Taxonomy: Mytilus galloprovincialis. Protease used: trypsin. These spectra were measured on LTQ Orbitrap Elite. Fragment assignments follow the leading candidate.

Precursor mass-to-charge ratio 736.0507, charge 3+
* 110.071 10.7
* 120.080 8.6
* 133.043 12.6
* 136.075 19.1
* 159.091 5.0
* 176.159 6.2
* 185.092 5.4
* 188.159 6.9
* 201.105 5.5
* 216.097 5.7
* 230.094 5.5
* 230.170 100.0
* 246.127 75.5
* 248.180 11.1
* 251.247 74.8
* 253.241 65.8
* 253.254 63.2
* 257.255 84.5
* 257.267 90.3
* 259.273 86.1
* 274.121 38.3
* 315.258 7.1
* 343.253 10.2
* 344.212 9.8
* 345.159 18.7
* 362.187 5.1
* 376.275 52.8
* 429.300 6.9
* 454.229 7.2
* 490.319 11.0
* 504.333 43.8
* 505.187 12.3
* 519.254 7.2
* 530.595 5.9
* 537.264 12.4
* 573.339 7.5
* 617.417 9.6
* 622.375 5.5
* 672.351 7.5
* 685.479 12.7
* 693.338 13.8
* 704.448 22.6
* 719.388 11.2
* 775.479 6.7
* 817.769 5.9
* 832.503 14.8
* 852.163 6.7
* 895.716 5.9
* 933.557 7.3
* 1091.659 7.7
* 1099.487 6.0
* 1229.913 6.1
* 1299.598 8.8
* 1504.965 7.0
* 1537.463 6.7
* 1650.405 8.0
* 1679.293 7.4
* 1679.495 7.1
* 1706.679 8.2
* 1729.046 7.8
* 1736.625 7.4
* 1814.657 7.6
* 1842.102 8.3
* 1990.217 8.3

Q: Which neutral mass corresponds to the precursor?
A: 2205.130 Da. Working: subtract the proton mass 1.00728 from the m/z, then multiply by 3.

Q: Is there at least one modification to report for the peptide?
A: Yes, this peptide has carbamidomethylation on C1, carbamidomethylation on C4 and a TMT 6/10/11-plex tag on K19.

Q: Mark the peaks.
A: a1 133.043; internal GAS 216.097; cleaved tag 230.170; a2 246.127; b2 274.121; y4-NH3++ 344.212; b3 345.159; y1 376.275; internal PPGTT 454.229; y2 504.333; b4 505.187; y3 617.417; y4 704.448; y5 775.479; y6 832.503; y7 933.557

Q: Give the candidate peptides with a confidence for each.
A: C[+57.0215]IAC[+57.0215]PPGTTTLTTGASLQK[+229.1629] (confidence 99%)

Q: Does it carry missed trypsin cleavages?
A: There are none.

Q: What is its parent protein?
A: Uncharacterized protein (MGAL_10B058600, A0A8B6F3H4), residues 954 to 972.